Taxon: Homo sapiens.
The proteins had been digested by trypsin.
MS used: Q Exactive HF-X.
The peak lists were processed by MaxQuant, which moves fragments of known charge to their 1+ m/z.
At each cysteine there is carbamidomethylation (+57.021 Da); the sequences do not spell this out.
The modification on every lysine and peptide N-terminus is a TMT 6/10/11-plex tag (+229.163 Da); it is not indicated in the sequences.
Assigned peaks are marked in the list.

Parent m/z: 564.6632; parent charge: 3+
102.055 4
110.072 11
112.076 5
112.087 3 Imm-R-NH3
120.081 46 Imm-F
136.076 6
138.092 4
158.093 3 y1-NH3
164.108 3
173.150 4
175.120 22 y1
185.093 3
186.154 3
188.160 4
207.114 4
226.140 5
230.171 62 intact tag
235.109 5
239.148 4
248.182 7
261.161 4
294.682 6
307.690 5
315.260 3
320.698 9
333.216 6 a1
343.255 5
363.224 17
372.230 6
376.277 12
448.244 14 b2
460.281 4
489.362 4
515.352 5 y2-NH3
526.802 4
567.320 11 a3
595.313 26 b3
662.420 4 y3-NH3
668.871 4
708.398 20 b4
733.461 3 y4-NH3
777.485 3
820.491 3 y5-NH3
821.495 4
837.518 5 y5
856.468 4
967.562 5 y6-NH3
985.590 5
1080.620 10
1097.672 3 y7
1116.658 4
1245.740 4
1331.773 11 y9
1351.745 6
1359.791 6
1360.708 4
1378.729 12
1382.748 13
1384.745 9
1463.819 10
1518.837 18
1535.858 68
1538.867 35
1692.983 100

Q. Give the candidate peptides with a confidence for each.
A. MSFLFSAFKR
Confidence: 99%

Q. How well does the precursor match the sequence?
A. Error in ppm: +2.5 (calculated m/z 564.6618).